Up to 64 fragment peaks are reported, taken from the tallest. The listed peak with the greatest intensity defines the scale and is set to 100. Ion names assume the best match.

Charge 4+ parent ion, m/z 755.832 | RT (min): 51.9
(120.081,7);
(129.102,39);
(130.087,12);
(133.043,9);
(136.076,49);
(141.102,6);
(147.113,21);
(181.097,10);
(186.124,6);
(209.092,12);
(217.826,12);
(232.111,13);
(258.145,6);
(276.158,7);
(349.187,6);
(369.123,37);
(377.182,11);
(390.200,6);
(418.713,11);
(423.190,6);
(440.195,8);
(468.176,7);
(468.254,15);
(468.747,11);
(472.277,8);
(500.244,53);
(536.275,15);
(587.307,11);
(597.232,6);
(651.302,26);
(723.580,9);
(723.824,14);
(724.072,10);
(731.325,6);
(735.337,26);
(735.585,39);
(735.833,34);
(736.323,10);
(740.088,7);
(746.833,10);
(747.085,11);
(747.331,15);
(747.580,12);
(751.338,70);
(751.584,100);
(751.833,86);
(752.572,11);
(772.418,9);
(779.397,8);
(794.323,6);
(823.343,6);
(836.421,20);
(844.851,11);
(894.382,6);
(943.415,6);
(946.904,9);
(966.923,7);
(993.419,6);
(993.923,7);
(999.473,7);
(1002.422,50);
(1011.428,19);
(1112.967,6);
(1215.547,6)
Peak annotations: 120.081 is F immonium, 129.102 is y1-H2O, 130.087 is y1-NH3, 133.043 is C(cam) immonium, 136.076 is Y immonium, 147.113 is y1, 186.124 is internal GK, 209.092 is b2-H2O, 258.145 is y2-H2O, 276.158 is y2, 349.187 is internal YGK, 369.123 is b3-H2O, 377.182 is internal FQT, 390.200 is y6(2+), 418.713 is y7(2+), 423.190 is y3, 472.277 is y4-CH4SO, 500.244 is y8(2+), 536.275 is y4, 587.307 is y5-CH4SO, 597.232 is b5-H2O, 651.302 is y5, 723.580 is y24(4+), 723.824 is y24(4+) M+1, 724.072 is y24(4+) M+2, 751.338 is parent-H2O(4+), 751.584 is parent-NH3(4+), 751.833 is parent-NH3(4+) M+1, 772.418 is y7-CH4SO, 779.397 is y6, 836.421 is y7, 999.473 is y8
Rank 1: EPC(+57.02)VESLVSQYFQTVTDYGKDLM(+15.99)EK with a calcium ion in place of two protons (+37.947 Da); the site is not settled
Assignment confidence: 40%
Alternatives: something unlisted, probability 60%
Measured neutral mass: 3019.299 Da

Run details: The sample is from Homo sapiens. The study characterises the protein composition of HDL particles isolated from plasma of non-diabetic hemodialysis patients and compares it with HDL from healthy potential kidney donors. Label-free quantification identifies HDL proteins that are more or less abundant in hemodialysis patients. Conditions of this sample: material: HDL from plasma; clinical group: healthy control (potential kidney donor). The proteins had been digested by trypsin. Mass spectrometer used: Q Exactive.